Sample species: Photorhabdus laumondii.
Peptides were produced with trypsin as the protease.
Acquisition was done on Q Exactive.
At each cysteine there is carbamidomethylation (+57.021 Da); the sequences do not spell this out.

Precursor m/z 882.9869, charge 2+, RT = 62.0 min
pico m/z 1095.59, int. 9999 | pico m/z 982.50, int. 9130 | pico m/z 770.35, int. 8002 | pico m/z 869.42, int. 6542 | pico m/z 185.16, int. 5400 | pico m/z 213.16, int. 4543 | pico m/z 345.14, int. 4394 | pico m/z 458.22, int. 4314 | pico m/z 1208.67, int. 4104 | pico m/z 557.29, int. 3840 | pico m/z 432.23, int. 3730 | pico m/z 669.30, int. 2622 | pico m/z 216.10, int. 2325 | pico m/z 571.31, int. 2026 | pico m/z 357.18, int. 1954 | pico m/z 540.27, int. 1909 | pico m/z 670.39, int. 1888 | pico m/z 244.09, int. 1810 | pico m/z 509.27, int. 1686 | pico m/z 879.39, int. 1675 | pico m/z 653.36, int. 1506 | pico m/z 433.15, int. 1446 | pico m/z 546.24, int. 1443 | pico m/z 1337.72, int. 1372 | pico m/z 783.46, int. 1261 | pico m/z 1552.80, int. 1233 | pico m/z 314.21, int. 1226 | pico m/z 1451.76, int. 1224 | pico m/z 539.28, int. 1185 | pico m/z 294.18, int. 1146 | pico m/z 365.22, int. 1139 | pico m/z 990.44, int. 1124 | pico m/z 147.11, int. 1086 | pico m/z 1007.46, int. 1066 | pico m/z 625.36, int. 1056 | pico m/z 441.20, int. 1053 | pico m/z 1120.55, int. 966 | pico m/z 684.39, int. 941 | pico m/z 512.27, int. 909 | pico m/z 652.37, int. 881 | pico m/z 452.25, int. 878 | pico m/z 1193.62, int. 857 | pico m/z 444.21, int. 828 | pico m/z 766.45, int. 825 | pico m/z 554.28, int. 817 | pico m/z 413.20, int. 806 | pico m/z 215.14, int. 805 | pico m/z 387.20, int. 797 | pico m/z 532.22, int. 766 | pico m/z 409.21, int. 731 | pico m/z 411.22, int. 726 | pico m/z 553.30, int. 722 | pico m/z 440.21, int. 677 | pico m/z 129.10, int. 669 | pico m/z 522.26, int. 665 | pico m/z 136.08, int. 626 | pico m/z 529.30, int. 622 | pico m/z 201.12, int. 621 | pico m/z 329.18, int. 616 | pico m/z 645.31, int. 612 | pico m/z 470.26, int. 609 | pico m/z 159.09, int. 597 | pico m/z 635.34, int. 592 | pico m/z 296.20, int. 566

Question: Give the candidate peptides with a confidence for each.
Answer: VLTNEIILVTCGSAFK
Confidence: high
Not ruled out: n/a

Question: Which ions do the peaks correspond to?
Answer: 147.11 (y(1)), 294.18 (y(2)), 365.22 (y(3)), 452.25 (y(4)), 509.27 (y(5)), 669.30 (y(6)), 770.35 (y(7)), 869.42 (y(8)), 982.50 (y(9)), 1095.59 (y(10)), 1208.67 (y(11)), 1337.72 (y(12)), 1451.76 (y(13)), 1552.80 (y(14)), 213.16 (b(2)), 314.21 (b(3)), 557.29 (b(5)), 783.46 (b(7)), 129.10 (y(1)-H2O), 296.20 (b(3)-H2O), 411.22 (b(4)-NH3), 539.28 (b(5)-H2O), 540.27 (b(5)-NH3), 652.37 (b(6)-H2O), 653.36 (b(6)-NH3), 185.16 (a(2)), 529.30 (a(5)), 201.12 (int VT), 215.14 (int LT), 216.10 (int TN), 244.09 (int NE), 329.18 (int LTN), 345.14 (int TNE), 357.18 (int NEI), 458.22 (int LTNE), 470.26 (int NEII)

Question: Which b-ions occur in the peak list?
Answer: b2, b3, b5 and b7.

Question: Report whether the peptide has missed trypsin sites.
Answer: None were missed.

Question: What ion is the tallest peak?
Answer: The m/z 1095.59 peak is y(10), meaning the last 10 residues (ILVTCGSAFK), charge 1+.